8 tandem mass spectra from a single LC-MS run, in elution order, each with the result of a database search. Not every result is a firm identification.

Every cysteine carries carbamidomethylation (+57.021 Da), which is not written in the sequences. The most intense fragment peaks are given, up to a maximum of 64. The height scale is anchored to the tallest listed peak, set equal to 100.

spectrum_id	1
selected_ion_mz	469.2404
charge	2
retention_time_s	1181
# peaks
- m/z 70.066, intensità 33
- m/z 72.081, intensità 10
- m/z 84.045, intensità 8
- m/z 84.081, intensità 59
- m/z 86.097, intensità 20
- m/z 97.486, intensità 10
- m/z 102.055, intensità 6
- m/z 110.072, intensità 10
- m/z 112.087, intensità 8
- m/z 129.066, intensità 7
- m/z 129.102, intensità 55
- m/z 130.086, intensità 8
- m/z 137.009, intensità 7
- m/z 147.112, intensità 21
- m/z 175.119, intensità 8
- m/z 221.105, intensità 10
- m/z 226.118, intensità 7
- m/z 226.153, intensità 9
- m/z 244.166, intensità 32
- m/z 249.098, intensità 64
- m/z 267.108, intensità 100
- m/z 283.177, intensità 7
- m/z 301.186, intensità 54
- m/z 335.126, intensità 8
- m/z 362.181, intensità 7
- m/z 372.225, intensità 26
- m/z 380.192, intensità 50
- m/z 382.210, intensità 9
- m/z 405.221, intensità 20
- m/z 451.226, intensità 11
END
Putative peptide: unknown

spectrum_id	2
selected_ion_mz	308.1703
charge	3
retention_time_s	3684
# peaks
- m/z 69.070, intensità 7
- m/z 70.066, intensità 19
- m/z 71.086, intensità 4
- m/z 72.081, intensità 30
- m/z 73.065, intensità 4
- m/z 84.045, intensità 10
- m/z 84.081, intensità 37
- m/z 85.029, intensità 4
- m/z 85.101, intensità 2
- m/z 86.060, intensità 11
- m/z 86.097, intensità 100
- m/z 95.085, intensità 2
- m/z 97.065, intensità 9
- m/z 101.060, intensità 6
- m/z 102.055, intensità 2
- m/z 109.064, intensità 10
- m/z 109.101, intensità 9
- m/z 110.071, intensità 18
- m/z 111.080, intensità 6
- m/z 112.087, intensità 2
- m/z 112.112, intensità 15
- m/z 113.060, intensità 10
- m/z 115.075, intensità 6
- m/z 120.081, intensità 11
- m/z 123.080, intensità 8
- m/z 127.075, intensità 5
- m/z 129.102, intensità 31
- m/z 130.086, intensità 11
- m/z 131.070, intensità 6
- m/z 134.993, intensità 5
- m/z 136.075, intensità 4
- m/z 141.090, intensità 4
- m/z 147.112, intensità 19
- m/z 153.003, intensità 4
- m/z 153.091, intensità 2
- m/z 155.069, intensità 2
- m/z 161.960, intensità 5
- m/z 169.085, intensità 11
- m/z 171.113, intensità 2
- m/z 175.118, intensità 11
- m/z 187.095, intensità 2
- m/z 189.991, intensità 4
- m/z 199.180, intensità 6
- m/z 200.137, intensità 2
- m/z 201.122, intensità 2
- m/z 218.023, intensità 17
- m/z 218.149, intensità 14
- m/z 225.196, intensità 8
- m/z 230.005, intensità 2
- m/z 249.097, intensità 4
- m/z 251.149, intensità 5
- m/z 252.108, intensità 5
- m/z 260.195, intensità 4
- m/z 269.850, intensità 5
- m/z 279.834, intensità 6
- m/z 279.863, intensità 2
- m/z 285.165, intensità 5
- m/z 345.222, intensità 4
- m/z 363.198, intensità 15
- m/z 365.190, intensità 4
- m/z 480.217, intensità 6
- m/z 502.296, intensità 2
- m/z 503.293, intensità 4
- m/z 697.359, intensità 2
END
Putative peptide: unidentified

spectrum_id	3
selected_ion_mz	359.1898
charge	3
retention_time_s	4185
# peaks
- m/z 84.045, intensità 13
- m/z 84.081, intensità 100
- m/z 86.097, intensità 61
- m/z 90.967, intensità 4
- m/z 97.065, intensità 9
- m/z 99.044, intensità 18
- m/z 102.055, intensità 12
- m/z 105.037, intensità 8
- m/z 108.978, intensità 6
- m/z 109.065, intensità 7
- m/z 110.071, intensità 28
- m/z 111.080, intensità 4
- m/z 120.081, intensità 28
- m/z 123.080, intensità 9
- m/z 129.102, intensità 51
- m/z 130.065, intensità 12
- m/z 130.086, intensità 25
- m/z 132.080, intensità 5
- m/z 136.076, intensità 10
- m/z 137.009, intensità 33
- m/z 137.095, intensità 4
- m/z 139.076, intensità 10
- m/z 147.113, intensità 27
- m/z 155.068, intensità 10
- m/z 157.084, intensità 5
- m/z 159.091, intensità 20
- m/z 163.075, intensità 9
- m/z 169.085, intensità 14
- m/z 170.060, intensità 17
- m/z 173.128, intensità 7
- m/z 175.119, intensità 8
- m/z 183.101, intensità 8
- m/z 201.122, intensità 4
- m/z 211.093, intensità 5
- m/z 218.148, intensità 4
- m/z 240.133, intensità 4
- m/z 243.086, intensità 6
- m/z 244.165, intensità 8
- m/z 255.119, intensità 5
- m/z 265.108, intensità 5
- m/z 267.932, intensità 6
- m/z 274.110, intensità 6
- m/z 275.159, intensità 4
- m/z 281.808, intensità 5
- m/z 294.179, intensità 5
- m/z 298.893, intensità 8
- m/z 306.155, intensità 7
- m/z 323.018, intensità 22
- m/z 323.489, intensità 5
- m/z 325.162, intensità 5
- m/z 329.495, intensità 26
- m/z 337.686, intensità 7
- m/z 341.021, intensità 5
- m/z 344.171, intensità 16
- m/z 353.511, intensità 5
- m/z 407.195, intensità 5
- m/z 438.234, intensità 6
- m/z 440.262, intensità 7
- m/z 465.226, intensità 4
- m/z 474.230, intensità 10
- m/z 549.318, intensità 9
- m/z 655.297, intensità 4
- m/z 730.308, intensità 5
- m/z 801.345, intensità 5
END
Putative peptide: KEREEWAK
Confidence in the match: weak, 55%
Other contenders: something else (weak, 45%)
Peak labels: 147.113 -> y1; 218.148 -> y2; 474.230 -> y7 2+; 465.226 -> b7 2+; 129.102 -> y1-H2O; 130.086 -> y1-NH3; 201.122 -> y2-NH3; 240.133 -> b2-H2O; 655.297 -> b5-NH3; 353.511 -> precursor-NH3 3+; 84.045 -> Imm-E-H2O; 84.081 -> Imm-K-NH3; 102.055 -> Imm-E; 159.091 -> Imm-W

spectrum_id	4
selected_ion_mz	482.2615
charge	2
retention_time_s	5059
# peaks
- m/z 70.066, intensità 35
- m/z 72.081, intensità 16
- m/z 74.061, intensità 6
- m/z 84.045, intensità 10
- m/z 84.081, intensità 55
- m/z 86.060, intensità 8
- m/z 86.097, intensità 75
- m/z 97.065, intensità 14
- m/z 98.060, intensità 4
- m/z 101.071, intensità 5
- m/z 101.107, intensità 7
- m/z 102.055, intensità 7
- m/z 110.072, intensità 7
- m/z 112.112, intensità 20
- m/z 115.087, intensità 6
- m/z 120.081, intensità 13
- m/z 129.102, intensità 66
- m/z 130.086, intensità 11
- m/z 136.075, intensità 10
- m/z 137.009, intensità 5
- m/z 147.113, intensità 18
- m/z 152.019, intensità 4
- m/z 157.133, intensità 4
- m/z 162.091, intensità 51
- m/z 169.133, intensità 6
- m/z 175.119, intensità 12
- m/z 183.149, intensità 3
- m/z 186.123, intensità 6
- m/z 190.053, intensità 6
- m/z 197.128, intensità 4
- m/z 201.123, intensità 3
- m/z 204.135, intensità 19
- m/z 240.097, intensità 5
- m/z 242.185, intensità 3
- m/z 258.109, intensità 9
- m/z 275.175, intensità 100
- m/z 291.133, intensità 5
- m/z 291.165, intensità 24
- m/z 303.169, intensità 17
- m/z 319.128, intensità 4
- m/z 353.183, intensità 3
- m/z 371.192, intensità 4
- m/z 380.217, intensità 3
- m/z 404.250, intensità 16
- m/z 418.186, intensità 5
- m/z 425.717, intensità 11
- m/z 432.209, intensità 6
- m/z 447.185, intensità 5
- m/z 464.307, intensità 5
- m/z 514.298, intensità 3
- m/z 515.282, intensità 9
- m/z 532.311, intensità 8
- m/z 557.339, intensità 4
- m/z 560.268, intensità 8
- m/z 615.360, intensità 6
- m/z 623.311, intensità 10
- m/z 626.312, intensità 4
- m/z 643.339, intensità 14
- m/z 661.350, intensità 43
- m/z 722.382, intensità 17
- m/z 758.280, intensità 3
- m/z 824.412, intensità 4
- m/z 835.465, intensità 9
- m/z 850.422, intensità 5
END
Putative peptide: unidentified

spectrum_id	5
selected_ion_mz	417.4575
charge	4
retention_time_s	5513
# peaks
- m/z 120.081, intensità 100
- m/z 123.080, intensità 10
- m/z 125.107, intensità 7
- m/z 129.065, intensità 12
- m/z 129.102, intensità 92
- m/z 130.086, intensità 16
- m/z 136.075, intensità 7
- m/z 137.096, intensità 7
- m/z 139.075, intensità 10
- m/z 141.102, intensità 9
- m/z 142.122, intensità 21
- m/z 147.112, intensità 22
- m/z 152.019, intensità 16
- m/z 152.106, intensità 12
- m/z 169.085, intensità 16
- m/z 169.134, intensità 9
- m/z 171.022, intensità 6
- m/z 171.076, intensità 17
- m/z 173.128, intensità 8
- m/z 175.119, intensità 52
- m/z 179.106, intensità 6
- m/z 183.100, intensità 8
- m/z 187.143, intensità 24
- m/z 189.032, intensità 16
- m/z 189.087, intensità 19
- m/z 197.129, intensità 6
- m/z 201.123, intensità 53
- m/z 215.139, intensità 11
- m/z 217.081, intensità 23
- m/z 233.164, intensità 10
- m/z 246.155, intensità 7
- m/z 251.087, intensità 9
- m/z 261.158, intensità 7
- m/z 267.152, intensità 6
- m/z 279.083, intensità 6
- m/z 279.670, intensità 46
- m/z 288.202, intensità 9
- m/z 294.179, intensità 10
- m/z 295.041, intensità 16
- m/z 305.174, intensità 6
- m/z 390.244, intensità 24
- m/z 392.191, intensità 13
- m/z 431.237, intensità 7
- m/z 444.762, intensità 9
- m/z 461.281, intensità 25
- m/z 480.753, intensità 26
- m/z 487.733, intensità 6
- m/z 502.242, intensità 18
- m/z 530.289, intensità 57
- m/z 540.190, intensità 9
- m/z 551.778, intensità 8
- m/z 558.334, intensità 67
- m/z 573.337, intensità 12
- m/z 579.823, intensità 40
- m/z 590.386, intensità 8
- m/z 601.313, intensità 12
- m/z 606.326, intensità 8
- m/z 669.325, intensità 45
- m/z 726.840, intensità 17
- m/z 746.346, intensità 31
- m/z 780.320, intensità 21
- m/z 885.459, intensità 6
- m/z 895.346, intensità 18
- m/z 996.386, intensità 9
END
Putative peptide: unidentified

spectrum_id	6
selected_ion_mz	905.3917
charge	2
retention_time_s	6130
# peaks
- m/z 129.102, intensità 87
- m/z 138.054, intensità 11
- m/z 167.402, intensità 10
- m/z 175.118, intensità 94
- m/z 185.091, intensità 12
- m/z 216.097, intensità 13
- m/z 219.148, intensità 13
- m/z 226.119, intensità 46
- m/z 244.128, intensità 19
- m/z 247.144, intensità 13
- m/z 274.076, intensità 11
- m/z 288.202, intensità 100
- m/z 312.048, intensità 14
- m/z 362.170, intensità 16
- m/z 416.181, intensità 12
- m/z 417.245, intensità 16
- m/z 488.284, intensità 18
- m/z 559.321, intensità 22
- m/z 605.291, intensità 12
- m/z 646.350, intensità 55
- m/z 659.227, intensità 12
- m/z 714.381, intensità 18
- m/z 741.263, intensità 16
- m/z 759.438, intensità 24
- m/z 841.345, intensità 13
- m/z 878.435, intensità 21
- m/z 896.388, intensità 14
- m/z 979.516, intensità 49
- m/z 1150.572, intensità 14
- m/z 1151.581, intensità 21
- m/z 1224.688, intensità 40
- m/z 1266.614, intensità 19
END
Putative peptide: not identified

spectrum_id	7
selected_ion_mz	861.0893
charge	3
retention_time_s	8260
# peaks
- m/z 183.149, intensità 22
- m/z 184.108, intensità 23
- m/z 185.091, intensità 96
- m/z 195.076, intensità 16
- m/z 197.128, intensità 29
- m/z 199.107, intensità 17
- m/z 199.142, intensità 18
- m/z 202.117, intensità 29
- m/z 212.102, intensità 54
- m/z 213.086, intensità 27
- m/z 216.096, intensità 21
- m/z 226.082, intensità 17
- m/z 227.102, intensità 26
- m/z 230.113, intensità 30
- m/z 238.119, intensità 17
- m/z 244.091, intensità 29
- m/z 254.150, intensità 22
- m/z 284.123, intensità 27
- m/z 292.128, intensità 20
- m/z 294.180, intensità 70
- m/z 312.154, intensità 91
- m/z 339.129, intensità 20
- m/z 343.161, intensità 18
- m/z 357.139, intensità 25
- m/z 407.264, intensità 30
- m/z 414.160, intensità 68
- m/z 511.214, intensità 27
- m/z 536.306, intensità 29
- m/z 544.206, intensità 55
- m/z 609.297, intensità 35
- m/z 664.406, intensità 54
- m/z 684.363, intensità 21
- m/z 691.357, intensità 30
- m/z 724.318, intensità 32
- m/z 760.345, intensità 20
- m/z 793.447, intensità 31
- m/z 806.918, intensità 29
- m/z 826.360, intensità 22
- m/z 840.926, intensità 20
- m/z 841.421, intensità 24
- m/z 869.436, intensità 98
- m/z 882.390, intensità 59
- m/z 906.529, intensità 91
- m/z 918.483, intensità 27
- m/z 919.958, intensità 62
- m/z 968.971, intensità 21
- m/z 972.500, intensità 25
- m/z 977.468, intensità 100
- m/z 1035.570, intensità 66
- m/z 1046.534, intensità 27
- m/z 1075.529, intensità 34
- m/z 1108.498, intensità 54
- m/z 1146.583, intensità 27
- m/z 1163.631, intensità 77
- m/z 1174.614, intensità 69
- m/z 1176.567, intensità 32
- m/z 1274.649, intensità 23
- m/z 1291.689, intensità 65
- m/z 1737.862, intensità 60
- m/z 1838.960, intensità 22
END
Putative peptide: no confident match
Part of the spectrum fits: QTSGGPVDTGPEYQQELEKELFK [z=3] - 230.113 -> b2; 294.180 -> y2; 407.264 -> y3; 536.306 -> y4; 664.406 -> y5; 793.447 -> y6; 906.529 -> y7; 1035.570 -> y8; 1163.631 -> y9; 1291.689 -> y10; 1737.862 -> y14

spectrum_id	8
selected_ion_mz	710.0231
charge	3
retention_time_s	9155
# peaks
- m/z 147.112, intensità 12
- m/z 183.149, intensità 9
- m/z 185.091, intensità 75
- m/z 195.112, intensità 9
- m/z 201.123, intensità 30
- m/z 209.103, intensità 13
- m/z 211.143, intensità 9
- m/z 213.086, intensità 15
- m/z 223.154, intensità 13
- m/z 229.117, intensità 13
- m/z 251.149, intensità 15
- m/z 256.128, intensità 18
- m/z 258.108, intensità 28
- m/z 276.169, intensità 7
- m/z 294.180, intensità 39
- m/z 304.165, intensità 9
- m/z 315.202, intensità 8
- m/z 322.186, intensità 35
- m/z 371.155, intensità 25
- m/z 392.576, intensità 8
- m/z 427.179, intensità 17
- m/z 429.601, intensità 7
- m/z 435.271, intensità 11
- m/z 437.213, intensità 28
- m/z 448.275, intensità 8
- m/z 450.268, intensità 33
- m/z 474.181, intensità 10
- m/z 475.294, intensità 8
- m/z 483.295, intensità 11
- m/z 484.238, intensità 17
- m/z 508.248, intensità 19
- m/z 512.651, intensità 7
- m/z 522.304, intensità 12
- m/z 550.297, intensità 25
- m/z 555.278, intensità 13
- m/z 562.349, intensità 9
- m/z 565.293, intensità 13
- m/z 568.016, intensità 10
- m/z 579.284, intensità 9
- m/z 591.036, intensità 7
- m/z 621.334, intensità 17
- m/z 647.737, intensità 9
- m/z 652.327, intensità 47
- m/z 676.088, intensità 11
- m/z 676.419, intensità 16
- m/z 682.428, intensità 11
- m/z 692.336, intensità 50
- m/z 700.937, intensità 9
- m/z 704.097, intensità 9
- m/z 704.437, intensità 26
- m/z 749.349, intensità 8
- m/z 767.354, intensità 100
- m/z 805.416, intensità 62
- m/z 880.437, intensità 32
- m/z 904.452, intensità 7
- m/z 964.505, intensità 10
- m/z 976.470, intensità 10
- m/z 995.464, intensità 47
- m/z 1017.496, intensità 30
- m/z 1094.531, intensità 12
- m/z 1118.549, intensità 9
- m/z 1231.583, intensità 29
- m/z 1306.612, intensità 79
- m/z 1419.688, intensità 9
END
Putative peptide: unknown

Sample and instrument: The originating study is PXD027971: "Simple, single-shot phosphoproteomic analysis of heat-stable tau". The study's record names Macaca mulatta and Rattus norvegicus. The peptides result from digestion with trypsin. Instrument | Q Exactive.